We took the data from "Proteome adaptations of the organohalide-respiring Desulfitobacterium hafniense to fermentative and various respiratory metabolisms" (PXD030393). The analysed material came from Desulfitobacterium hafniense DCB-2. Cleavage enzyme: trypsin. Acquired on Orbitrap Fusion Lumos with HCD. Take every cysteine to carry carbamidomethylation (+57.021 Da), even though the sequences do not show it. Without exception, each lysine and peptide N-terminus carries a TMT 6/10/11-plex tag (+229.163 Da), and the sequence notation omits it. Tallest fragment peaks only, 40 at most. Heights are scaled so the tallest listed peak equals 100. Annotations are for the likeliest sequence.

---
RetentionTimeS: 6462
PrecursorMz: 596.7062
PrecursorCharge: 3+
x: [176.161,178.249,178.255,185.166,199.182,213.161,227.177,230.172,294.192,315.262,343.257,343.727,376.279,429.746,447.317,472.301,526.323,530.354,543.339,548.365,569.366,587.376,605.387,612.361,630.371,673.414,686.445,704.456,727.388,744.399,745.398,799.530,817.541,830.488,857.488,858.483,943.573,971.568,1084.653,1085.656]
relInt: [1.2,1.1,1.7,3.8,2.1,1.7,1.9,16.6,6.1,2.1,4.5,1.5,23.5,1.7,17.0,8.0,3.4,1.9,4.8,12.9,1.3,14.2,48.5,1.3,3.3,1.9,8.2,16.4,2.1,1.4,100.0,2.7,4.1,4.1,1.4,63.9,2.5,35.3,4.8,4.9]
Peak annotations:
745.398: b5
858.483: b6
605.387: y4
971.568: b7
376.279: y1
447.317: y2
230.172: intact tag
704.456: y5
587.376: y4-H2O
548.365: y3
686.445: y5-H2O
472.301: b2
294.192: y4-H2O^2
1085.656: b8+i
543.339: b3
1084.653: b8
343.257: b1
817.541: y6
830.488: a6
185.166: internal LV-CO
630.371: b4
799.530: y6-H2O
943.573: a7
727.388: b5-H2O
315.262: a1
199.182: internal IL-CO
530.354: y3-H2O
227.177: internal IL
213.161: internal LV
343.727: y5-H2O^2
612.361: b4-H2O
Interpretation: IEASDILLVGTAK
Confidence in the match: confident
Runners-up: none found
Modifications: only the fixed ones; Elemental formula: C75[13C]8H144N16[15N]2O24; Monoisotopic mass: 1787.0810 Da; Precursor mass error: +8.8 ppm; Share of listed intensity explained: 97%; Bond coverage: 12 of 12; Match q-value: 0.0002; Protein: Dihydropteroate synthase (Dhaf_0151, B8FZD6); Position in protein: 78-90; Precursor neutral mass: 1787.097 Da; Residues whose order the peaks leave open: none